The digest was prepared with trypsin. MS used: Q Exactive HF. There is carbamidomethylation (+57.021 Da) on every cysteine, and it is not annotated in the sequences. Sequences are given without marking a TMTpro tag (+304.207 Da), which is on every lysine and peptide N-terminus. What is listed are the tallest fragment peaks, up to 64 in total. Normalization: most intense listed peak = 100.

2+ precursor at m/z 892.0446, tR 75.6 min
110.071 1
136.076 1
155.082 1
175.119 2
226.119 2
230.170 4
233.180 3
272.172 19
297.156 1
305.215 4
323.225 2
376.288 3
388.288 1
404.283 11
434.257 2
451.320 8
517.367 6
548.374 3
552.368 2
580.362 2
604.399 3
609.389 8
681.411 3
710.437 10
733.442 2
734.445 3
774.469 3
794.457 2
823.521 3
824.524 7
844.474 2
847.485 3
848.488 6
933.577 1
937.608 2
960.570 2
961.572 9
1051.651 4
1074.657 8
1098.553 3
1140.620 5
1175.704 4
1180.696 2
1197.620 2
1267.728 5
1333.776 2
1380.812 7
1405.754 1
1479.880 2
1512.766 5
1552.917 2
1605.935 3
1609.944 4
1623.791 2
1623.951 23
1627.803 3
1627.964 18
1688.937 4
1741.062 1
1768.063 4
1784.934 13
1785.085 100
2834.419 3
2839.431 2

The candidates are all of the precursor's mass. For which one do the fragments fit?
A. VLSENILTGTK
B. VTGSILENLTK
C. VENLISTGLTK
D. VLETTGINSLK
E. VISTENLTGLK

Chosen: A (VLSENILTGTK). Matched b and y ions by option: 11 for A, 3 for B, 5 for C, 3 for D and 4 for E.

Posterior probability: 0.99
Fragment annotation:
b1: 404.283
y4: 710.437
y3: 609.389
y1: 451.320
b2: 517.367
cleaved tag: 305.215
a1: 376.288
y5: 823.521
b3: 604.399
b5: 847.485
y2: 552.368
b6: 960.570
b4: 733.442